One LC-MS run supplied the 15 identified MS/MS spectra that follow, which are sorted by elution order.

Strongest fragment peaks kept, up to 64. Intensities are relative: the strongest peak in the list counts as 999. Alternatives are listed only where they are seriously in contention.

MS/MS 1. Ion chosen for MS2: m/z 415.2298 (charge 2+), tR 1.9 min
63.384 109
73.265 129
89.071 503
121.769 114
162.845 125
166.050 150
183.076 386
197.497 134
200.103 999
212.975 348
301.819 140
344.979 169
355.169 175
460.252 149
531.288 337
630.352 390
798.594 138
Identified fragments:
y4 460.252
y5 +A 531.288
y6 +V 630.352
b2 +AQ 200.103
b2-17 183.076
Best hit: AQVAANQK
Reliability: 90%
Backbone bonds with an ion: 3 of 7; Order not shown by the fragments: A1-Q2, A5-K8

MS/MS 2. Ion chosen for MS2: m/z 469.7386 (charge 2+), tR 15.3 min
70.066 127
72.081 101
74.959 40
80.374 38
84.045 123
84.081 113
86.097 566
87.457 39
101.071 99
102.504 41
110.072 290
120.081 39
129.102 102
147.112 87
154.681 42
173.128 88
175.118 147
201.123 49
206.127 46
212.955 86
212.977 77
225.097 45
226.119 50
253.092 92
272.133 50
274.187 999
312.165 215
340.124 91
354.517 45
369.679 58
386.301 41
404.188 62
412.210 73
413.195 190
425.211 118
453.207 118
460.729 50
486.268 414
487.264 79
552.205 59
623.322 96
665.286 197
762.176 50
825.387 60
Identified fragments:
y1 +R 175.118
y2 +V 274.187
y4 +PD 486.268
y5 +H 623.322
y5^2 312.165
y6^2 +D 369.679
y7 +S 825.387
y7^2 413.195
b2 +LS 201.123
b4 +DH 453.207
b6 +PD 665.286
y7-18^2 404.188
a2 173.128
a4 425.211
precursor-18^2 460.729
int. DH-28 225.097
int. DH 253.092
int. SDH 340.124
Imm-P 70.066
Imm-V 72.081
Imm-L/I 86.097
Imm-H 110.072
Best hit: LSDHPDVR
Reliability: 99%
Backbone bonds with an ion: 6 of 7; Order not shown by the fragments: P5-D6

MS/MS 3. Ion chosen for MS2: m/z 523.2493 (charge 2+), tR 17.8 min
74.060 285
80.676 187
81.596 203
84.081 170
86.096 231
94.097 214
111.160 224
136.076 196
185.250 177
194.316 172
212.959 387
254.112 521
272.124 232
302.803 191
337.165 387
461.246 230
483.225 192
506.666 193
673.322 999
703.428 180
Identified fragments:
y4 461.246
y6 +PD 673.322
y6^2 337.165
b3 +[+42.0106]-ATG 272.124
b3-18 254.112
Imm-T 74.060
Best hit: [+42.0106]-ATGTPDSQAR
Reliability: 90%
Backbone bonds with an ion: 3 of 9; Order not shown by the fragments: A1-G3, P5-D6, S7-R10

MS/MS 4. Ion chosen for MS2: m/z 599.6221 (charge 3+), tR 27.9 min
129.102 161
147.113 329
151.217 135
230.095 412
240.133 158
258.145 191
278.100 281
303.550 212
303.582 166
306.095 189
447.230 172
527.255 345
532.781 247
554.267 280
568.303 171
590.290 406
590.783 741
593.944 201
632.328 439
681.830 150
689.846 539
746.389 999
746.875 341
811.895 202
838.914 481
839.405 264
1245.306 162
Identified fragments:
y8^2 532.781
y9^2 +A 568.303
y10^2 +Q 632.328
y11^2 +D 689.846
y12^2 +I 746.389
b2 +C[+71.0371]M 306.095
a2 278.100
precursor-17^3 593.944
Best hit: C[+71.0371]MIDQAHQEERPIR
Reliability: 90%
Backbone bonds with an ion: 5 of 13; Order not shown by the fragments: C1-M2, H7-R14

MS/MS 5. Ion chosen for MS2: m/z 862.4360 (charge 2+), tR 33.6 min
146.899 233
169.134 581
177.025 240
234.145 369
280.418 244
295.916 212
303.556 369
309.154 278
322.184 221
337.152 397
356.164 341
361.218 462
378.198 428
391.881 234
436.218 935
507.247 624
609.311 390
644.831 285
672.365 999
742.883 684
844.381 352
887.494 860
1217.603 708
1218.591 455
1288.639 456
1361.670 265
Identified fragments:
y3 +VSR 361.218
y6 +PVD 672.365
y8 +SK 887.494
y12 1217.603
y12^2 609.311
y13 +A 1288.639
y13^2 644.831
y15^2 +PV 742.883
b3 +[-17.0265]-QQP 337.152
b4 +V 436.218
b5 +A 507.247
a3 309.154
Best hit: [-17.0265]-QQPVAGSADSKPVDVSR
Reliability: 90%
Backbone bonds with an ion: 7 of 16; Order not shown by the fragments: Q1-Q2, G6-D9, S10-K11, P12-D14, V15-R17

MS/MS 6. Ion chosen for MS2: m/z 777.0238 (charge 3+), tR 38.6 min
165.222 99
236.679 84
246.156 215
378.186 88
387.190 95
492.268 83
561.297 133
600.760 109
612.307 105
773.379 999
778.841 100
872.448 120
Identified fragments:
y2 +AR 246.156
y5 +SID 561.297
y7 +PD 773.379
y7^2 387.190
y8 +V 872.448
b6 612.307
b12^2 600.760
b15^2 +EQV 778.841
y7-18^2 378.186
Best hit: SGDRPVSAGEEDEQVPDSIDAR
Reliability: 90%
Backbone bonds with an ion: 6 of 21; Order not shown by the fragments: S1-V6, S7-D12, E13-Q14, P16-D17, S18-D20, A21-R22

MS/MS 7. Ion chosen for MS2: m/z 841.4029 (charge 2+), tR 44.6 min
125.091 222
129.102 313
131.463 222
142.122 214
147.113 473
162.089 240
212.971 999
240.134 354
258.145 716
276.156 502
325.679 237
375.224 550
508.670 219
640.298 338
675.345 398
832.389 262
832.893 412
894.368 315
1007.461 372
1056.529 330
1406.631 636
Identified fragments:
y1 +K 147.113
y2 +E 276.156
y3 +V 375.224
y5 +NW 675.345
y8 +HMI 1056.529
b2 +[-17.0265]-QK 240.134
b7 894.368
b8 +I 1007.461
y1-18 129.102
y2-18 258.145
precursor-17^2 832.893
Best hit: [-17.0265]-QKEQEHMINWVEK
Reliability: 99%
Backbone bonds with an ion: 7 of 12; Order not shown by the fragments: Q1-K2, E3-E5, H6-M7, N9-W10

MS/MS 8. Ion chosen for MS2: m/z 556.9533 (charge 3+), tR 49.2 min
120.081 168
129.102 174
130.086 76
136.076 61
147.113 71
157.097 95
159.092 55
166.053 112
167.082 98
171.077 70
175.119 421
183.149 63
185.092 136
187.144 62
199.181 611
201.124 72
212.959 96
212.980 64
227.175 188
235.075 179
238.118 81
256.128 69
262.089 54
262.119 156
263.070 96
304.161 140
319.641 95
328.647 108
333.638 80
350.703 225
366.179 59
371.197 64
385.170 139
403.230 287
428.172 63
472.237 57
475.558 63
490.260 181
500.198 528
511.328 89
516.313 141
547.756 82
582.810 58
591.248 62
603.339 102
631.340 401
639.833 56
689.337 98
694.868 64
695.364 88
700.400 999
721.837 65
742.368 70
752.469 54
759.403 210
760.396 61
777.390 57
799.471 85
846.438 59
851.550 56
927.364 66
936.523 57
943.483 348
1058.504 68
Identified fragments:
y1 +R 175.119
y2 +E 304.161
y3 +V 403.230
y4 +I 516.313
y5 +D 631.340
y6 +Q 759.403
y7 +S 846.438
y8 +P 943.483
y8^2 472.237
y9 +D 1058.504
y13^2 721.837
b2 +II 227.175
y6-17 742.368
y6-18^2 371.197
a2 199.181
int. PSA-18 238.118
int. PSA 256.128
int. PSAE 385.170
int. PSAED 500.198
Best hit: IIPSAEDPSQDIVER
Reliability: 99%
Backbone bonds with an ion: 10 of 14; Order not shown by the fragments: P3-E6

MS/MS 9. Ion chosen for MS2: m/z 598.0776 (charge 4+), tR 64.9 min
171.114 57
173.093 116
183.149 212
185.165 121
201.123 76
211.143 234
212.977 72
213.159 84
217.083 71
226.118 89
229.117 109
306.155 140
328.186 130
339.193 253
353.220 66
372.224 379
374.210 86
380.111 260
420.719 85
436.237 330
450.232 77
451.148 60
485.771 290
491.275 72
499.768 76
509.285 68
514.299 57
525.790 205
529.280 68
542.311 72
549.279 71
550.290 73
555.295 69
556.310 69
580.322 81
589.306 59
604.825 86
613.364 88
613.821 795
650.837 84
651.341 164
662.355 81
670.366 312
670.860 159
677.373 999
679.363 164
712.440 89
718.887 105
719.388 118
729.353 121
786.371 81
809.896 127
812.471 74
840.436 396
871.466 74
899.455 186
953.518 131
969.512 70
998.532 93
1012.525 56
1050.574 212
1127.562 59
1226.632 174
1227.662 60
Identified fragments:
y3 +PQK 372.224
y4 +H 509.285
y5 +A 580.322
y6 +P 677.373
y6^2 339.193
y7 +Y 840.436
y7^2 420.719
y8 +L 953.518
y9 +P 1050.574
y9^2 525.790
b6 729.353
b7 +G 786.371
b8 +I 899.455
b8^2 450.232
b9 +V 998.532
b9^2 499.768
b10^2 +L 556.310
b11 +D 1226.632
b11^2 613.821
b12^2 +L 670.366
b13^2 +P 718.887
y4-18 491.275
b11-18^2 604.825
a8 871.466
int. GI 171.114
int. LP-28 183.149
int. IV-28 185.165
int. LD-28 201.123
int. LP 211.143
int. IV 213.159
int. PQ 226.118
int. LD 229.117
int. PAH 306.155
int. VLD 328.186
int. PLY 374.210
b13^2 iso1 719.388
Best hit: ARKEEDGIVLDLPLYPAHPQK
Reliability: 99%
Backbone bonds with an ion: 13 of 20; Order not shown by the fragments: A1-D6, P19-K21

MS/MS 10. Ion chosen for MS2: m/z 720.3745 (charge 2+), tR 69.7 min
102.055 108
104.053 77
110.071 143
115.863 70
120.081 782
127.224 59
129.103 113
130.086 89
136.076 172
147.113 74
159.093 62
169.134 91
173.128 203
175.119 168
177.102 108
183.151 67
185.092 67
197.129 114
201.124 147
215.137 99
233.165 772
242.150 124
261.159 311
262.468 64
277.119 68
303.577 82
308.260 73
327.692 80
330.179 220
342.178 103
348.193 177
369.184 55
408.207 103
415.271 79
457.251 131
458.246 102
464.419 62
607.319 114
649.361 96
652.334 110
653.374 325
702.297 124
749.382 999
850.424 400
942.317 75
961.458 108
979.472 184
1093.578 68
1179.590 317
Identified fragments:
y1 +K 147.113
y4 +SSS 408.207
y6 +PF 652.334
y7 +P 749.382
y8 +T 850.424
y9 +E 979.472
y11 +SL 1179.590
b2 +FL 261.159
b3 +S 348.193
y1-18 129.103
y1-17 130.086
y9-18 961.458
b3-18 330.179
a2 233.165
int. LS-28 173.128
int. LS 201.124
int. PPF 342.178
Imm-E 102.055
Imm-F 120.081
Best hit: FLSLETPPFSSSK
Reliability: 99%
Backbone bonds with an ion: 8 of 12; Order not shown by the fragments: F1-L2, P8-F9

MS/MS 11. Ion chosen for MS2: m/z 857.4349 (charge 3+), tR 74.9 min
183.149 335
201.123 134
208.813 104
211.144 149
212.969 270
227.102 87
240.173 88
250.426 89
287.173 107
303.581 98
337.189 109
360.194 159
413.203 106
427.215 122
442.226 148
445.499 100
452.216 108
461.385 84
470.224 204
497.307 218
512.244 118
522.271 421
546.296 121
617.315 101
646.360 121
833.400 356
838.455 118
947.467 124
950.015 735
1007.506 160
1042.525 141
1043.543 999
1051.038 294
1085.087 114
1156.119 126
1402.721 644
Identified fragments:
y4 546.296
y5 +A 617.315
y7 +SE 833.400
y9 +PL 1043.543
y9^2 522.271
y12 +PYV 1402.721
y17^2 950.015
y19^2 +SD 1051.038
y21^2 +PL 1156.119
b5 470.224
y19-17^2 1042.525
b5-18 452.216
a5 442.226
int. PL-28 183.149
int. LS 201.123
int. PL 211.144
int. TGK 287.173
int. PYV 360.194
int. PLSD 413.203
int. PITGK 497.307
Best hit: DSGPLSDPITGKPYVPLSEAEELR
Reliability: 90%
Backbone bonds with an ion: 8 of 23; Order not shown by the fragments: D1-G3, P4-L5, S6-D7, P8-K12, P13-V15, P16-L17, S18-E19, E21-R24

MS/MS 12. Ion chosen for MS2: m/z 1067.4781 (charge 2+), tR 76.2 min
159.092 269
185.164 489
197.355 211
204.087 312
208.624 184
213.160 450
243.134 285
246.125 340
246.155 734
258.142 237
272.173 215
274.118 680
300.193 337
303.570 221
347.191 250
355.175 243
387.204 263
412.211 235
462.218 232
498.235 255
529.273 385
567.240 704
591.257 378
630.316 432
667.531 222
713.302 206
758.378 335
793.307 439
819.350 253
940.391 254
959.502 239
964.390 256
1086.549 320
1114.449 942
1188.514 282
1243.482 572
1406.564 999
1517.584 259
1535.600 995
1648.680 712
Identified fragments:
y3 +AEK 347.191
y4 +D 462.218
y5 +E 591.257
y7 +SD 793.307
y8 +F 940.391
y10 +SS 1114.449
y11 +E 1243.482
y12 +Y 1406.564
y13 +E 1535.600
y14 +L 1648.680
b2 +IV 213.160
b3 +S 300.193
y2-18 258.142
y13-18 1517.584
a2 185.164
int. LE 243.134
int. SW-28 246.125
int. SW 274.118
int. SWL 387.204
Imm-W 159.092
Best hit: IVSWLEYESSFSDEDAEK
Reliability: 99%
Backbone bonds with an ion: 12 of 17; Order not shown by the fragments: I1-V2, S12-D13, A16-K18

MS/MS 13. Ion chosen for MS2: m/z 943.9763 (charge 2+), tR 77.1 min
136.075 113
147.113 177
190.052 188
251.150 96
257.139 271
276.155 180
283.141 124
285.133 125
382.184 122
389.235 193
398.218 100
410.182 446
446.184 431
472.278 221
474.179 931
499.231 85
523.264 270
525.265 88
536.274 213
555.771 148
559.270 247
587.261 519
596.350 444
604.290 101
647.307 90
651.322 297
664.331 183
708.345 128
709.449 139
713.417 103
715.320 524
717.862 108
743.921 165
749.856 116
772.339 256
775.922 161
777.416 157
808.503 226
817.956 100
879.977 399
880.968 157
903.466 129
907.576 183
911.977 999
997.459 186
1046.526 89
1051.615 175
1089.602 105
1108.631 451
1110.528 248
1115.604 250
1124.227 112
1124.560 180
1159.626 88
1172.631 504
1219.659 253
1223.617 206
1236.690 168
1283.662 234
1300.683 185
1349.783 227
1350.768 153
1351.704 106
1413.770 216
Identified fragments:
y1 +K 147.113
y2 +E 276.155
y3 +L 389.235
y4 +M[+15.9949] 536.274
y5 +Q 664.331
y6 +L 777.416
y9 +PQL 1115.604
y10 +G 1172.631
y11 +Q 1300.683
y12 +L 1413.770
y13^2 +H 775.922
b1 +[+42.0106]-M[+15.9949] 190.052
b3 +FH 474.179
b4 +L 587.261
b5 +Q 715.320
b6 +G 772.339
b8 +PQ 997.459
b8^2 499.231
b9 +L 1110.528
b9^2 555.771
b10 +L 1223.617
b12^2 +QM[+15.9949] 749.856
y4-64 472.278
y5-17 647.307
y6-64 713.417
y9-64 1051.615
y10-64 1108.631
y11-64 1236.690
y11-17 1283.662
y13-64^2 743.921
b3-64 410.182
b4-64 523.264
b5-64 651.322
b6-64 708.345
b10-64 1159.626
a3 446.184
a4 559.270
precursor-64^2 911.977
int. HL 251.150
int. FH-28 257.139
int. QGP 283.141
int. FH 285.133
int. FHL 398.218
Best hit: [+42.0106]-M[+15.9949]FHLQGPQLLQM[+15.9949]LEK
Reliability: 99%
Backbone bonds with an ion: 13 of 14; Order not shown by the fragments: P7-Q8

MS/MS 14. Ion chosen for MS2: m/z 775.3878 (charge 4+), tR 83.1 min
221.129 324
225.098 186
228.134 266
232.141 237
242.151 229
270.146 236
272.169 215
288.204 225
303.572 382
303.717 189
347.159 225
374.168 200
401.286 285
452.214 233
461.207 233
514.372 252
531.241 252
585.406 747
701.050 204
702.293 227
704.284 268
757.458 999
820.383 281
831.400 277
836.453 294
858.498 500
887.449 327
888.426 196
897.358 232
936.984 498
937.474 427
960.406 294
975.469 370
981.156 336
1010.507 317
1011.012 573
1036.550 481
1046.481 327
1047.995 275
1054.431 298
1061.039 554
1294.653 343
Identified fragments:
y2 +IR 288.204
y3 +L 401.286
y4 +L 514.372
y5 +A 585.406
y7 +GD 757.458
y8 +T 858.498
y16^2 887.449
y17^2 +V 936.984
y18^2 +F 1010.507
y19^2 +T 1061.039
b28^3 975.469
b11-18^2 531.241
a3 228.134
int. HS 225.098
y18^2 iso1 1011.012
Best hit: ASPGHTPGC[+71.0371]VTFVLNDHSMAFTGDALLIR
Reliability: 90%
Backbone bonds with an ion: 11 of 28; Order not shown by the fragments: A1-V10, L14-F21, G23-D24

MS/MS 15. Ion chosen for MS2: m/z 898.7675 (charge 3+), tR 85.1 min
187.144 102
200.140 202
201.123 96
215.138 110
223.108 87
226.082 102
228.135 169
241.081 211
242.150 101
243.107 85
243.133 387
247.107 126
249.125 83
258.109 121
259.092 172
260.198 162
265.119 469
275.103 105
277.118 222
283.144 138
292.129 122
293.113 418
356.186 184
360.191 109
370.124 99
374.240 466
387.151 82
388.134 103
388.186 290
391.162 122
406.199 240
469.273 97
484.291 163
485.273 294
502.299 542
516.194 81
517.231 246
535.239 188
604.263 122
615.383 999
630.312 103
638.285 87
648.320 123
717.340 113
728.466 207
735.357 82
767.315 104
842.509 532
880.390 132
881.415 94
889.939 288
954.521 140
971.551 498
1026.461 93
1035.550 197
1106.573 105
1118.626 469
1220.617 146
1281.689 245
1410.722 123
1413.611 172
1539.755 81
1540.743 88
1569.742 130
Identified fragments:
y2 +LK 260.198
y3 +N 374.240
y4 +Q 502.299
y5 +I 615.383
y6 +I 728.466
y7 +N 842.509
y8 +E 971.551
y9 +F 1118.626
y10 +Y 1281.689
y11 +E 1410.722
y12 +E 1539.755
b2 +EY 293.113
b3 +L 406.199
b4 +E 535.239
b5 +L 648.320
b6 +S 735.357
b11 1413.611
y4-18 484.291
y4-17 485.273
y8-17 954.521
y14-18^2 889.939
b2-18 275.103
b3-18 388.186
b4-18 517.231
b5-18 630.312
b6-18 717.340
a2 265.119
int. NI-28 200.140
int. LS 201.123
int. LE-28 215.138
int. NI 228.135
int. EE-18 241.081
int. IQ 242.150
int. QN 243.107
int. LE 243.133
int. FE-28 249.125
int. QE 258.109
int. EE 259.092
int. FE 277.118
int. YQ 292.129
int. EEE-18 370.124
int. QEE 387.151
int. EEE 388.134
int. FEN 391.162
int. QEEE 516.194
Best hit: EYLELSYQEEEYFENIIQNLK
Reliability: 99%
Backbone bonds with an ion: 16 of 20; Order not shown by the fragments: E1-Y2, Y7-E9, L20-K21

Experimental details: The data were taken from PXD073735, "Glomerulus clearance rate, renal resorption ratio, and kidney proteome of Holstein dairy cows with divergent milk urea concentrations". Sample from Bos taurus. Conditions of this sample: strain: German Holstein; material: kidney cortex and medulla; medium: total mixed ration, 15% crude protein. For digestion, trypsin was used. Mass spectrometer used: Q Exactive HF.